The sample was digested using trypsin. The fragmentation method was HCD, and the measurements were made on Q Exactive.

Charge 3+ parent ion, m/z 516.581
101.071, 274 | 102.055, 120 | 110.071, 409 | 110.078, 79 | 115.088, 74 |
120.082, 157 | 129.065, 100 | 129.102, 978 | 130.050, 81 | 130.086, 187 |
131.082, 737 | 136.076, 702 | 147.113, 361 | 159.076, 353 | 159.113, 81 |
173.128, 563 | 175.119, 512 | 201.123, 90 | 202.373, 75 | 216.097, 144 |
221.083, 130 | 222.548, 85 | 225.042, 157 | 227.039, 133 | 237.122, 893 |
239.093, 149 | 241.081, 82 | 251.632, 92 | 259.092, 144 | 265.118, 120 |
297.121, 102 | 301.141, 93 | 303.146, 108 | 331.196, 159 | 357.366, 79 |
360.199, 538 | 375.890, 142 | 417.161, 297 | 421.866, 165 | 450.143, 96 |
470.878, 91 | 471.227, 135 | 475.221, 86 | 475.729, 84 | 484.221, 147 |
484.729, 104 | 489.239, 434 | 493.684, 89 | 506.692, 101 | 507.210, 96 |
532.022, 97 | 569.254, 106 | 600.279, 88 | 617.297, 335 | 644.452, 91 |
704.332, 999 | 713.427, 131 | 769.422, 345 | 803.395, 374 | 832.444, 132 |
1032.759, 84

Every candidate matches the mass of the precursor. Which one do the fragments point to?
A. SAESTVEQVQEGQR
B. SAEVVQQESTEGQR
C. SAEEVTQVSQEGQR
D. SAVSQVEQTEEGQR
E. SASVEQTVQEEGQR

C; SAEEVTQVSQEGQR. How many b and y ions match? 5 for A, 4 for B, 8 for C, 4 for D and 4 for E.

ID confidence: almost certain, 99%
Fragment matches: y(6) (704.332) | a(2) (131.082) | y(3) (360.199) | y(1) (175.119) | y(4) (489.239) | y(7) (803.395) | b(2) (159.076) | y(5) (617.297) | b(4) (417.161) | imm Q (101.071) | y(4)-H2O (471.227) | imm E (102.055) | y(5)-NH3 (600.279)